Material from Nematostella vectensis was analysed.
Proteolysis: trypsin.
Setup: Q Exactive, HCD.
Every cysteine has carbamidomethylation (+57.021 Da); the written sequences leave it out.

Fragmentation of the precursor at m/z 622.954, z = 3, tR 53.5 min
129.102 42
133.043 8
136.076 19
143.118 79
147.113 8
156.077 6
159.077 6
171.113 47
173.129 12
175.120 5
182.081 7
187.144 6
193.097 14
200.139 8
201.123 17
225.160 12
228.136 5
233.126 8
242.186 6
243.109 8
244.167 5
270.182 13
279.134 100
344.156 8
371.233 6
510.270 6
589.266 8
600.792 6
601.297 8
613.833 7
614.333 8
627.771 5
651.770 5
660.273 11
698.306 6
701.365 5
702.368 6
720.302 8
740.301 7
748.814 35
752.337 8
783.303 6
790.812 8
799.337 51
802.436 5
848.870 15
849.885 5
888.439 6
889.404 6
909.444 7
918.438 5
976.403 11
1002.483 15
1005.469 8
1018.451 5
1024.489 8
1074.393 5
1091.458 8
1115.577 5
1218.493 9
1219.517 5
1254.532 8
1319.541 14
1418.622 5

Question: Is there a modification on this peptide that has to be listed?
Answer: Modifications to report: none.

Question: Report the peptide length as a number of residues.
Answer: 17 amino acid residues.

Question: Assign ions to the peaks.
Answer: 182.081 (y1 +Y), 279.134 (y2 +P), 752.337 (y6), 889.404 (y7 +H), 1091.458 (y9 +DS), 1254.532 (y10 +Y), 627.771 (y10^2+), 720.302 (y12^2+ +GQ), 748.814 (y13^2+ +G), 799.337 (y14^2+ +T), 848.870 (y15^2+ +V), 171.113 (b2 +GL), 270.182 (b3 +V), 371.233 (b4 +T), 740.301 (y13-17^2+), 790.812 (y14-17^2+), 143.118 (a2), 242.186 (a3), 159.077 (internal TG), 173.129 (internal VT-28), 201.123 (internal VT), 243.109 (internal GGQ), 344.156 (internal TGGQ), 133.043 (imm. C(cam)), 136.076 (imm. Y)

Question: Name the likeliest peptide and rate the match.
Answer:
#1 GLVTGGQYDSHKGCQPY, 99%

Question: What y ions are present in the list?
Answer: y1, y2, y6, y7, y9, y10, y12, y13, y14 and y15.

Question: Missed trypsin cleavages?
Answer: The chain stayed uncut after K12, which makes 1.

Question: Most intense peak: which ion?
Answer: At m/z 279.134 the ion is y2, which denotes the last 2 residues (PY), charge 1+.